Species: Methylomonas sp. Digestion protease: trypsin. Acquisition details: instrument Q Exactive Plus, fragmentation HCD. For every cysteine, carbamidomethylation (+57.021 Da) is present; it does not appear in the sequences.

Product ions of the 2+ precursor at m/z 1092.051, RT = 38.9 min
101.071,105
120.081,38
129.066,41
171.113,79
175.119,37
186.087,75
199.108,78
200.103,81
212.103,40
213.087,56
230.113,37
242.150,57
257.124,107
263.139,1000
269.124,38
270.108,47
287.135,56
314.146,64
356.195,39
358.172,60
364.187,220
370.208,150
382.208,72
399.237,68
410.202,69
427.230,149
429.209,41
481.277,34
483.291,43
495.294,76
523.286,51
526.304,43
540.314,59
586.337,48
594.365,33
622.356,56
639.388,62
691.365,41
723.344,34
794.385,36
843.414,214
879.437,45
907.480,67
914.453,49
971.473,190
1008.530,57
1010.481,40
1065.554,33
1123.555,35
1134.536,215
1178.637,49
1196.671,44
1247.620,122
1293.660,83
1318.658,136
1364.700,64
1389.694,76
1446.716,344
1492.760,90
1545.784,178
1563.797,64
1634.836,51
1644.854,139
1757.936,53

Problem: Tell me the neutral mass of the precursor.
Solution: (m/z − 1.00728) × 2 = 2182.087 Da.

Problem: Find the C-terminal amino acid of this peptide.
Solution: Phenylalanine, written F.

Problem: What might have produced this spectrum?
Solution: LGAQIMGVHTGLDAQAAGQTPF [firm, 98%]

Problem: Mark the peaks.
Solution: {"y2 +PF": 263.139, "y3 +T": 364.187, "y19^2": 971.473, "b2 +LG": 171.113, "b3 +A": 242.150, "b4 +Q": 370.208, "b5 +I": 483.291, "b9": 907.480, "b10 +T": 1008.530, "b11 +G": 1065.554, "b12 +L": 1178.637, "b13 +D": 1293.660, "b14 +A": 1364.700, "b15 +Q": 1492.760, "b16 +A": 1563.797, "b17 +A": 1634.836, "b16-18": 1545.784, "internal GA": 129.066, "internal GQ": 186.087, "internal TP": 199.108, "internal AQ": 200.103, "internal QT-18": 212.103, "internal QT": 230.113, "internal GAQ": 257.124, "internal GQT-18": 269.124, "internal GQT": 287.135, "internal AGQT": 358.172, "immonium Q": 101.071, "immonium F": 120.081}

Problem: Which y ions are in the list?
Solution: y2, y3 and y19.

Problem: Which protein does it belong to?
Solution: 3-hexulose-6-phosphate synthase (A1355_08830, A0A177NG15, Methylomonas koyamae), residues 129 to 150; number of other genes with the same peptide: 3.

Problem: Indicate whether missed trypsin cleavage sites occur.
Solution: No missed cleavages.

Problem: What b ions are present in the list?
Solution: b2, b3, b4, b5, b9, b10, b11, b12, b13, b14, b15, b16 and b17.